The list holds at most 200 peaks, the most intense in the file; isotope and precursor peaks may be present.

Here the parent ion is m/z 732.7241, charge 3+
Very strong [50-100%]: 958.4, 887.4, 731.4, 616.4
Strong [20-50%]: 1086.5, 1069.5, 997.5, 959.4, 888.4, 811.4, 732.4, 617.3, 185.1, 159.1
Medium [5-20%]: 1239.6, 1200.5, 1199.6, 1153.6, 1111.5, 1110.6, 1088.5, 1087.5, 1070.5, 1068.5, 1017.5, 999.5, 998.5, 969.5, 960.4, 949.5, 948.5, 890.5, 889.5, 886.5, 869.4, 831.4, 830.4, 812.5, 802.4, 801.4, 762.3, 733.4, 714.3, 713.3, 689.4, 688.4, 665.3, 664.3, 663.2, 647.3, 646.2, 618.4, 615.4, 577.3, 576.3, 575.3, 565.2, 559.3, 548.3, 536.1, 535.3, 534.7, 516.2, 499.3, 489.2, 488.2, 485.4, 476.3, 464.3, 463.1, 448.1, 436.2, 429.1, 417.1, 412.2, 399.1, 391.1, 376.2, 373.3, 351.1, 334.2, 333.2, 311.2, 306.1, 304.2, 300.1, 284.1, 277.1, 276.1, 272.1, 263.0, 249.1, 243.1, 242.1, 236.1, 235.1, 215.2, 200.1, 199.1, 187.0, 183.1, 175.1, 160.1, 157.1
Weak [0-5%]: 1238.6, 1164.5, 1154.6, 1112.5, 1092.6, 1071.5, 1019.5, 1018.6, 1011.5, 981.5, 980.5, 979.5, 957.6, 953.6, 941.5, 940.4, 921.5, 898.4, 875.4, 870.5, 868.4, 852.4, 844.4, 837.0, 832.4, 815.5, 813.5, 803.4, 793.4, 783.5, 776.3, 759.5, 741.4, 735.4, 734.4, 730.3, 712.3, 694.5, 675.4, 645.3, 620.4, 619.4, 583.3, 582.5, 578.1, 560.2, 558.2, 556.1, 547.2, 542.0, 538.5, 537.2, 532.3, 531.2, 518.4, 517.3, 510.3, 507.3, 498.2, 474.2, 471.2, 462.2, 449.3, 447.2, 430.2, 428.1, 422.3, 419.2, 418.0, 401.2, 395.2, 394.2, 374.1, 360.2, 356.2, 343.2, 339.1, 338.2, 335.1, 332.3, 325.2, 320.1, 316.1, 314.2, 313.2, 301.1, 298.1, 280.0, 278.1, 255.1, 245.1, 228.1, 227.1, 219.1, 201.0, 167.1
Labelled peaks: 185.1 = y1 +R(+10), 284.1 = y2 +V, 412.2 = y3 +Q, 559.3 = y4 +F, 616.4 = y5 +G, 830.4 = y7 +VD, 887.4 = y8 +G, 958.4 = y9 +A, 1086.5 = y10 +Q, 1199.6 = y11 +L, 351.1 = b3 +VK(+8)D, 422.3 = b4 +A, 664.3 = b6 +LE, 811.4 = b7 +F, 997.5 = b8 +W, 1110.6 = b9 +L, 1069.5 = y10-NH3, 334.2 = b3-NH3, 647.3 = b6-NH3, 159.1 = imm. W, 560.2 = y4 iso1, 617.3 = y5 iso1, 665.3 = b6 iso1, 812.5 = b7 iso1, 888.4 = y8 iso1, 959.4 = y9 iso1, 998.5 = b8 iso1, 1070.5 = y10-NH3 iso1, 1087.5 = y10 iso1, 1111.5 = b9 iso1, 1200.5 = y11 iso1
Leading candidate: VK(+8)DALEFWLQAGVDGFQVR(+10)
Match confidence: 99%
Chemical formula: C89[13C]12H152N20[15N]6O28
Backbone bonds with an ion: 14 of 18
From protein: Amino acid transporter heavy chain SLC3A2 (SLC3A2, P08195)
Protein positions: 330-348
Protein's organism: Homo sapiens
Neutral mass: 2195.150 Da

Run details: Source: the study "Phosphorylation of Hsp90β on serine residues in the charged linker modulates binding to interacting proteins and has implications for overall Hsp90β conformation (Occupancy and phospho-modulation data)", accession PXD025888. The sample was prepared from Homo sapiens. Data were collected on Orbitrap Fusion. Fragment tolerance: 0.5 m/z.